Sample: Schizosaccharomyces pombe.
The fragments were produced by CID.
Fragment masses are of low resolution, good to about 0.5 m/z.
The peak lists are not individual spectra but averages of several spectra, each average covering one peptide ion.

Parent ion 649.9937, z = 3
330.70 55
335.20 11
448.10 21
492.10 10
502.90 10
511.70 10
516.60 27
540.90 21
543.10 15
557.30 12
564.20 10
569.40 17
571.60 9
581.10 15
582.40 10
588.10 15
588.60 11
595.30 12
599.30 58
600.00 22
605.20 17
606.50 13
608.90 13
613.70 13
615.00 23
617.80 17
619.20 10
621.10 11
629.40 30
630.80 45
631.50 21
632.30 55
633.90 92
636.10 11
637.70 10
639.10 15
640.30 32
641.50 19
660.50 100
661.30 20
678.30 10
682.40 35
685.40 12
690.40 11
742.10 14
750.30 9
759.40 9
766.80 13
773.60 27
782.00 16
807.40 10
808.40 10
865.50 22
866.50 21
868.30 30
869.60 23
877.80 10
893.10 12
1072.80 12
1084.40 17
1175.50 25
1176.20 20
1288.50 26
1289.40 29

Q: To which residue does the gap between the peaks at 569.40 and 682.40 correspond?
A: For a gap of 113.00, the match is leucine or isoleucine (L/I), with residue mass 113.08.

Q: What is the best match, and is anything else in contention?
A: {"LVVDAALGEFC(cam)IPDIC(cam)R": "very high"}

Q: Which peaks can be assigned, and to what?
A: 330.70 -> y_5++; 335.20 -> y_2; 448.10 -> y_3; 540.90 -> y_8++; 569.40 -> b_6; 588.60 -> b_11++; 605.20 -> y_9++; 633.90 -> y_10++; 660.50 -> y_5; 682.40 -> b_7; 690.40 -> y_11++; 807.40 -> b_15++; 868.30 -> y_15++ or b_9; 1175.50 -> b_11; 1288.50 -> b_12

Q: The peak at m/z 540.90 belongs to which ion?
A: The identity of the m/z 540.90 peak is y_8++: the last 8 residues (FCIPDICR), charge 2+.

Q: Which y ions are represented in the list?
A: y2, y3, y5, y8, y9, y10 and y11.

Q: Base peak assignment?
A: m/z 660.50 represents y_5, namely the last 5 residues (PDICR), charge 1+.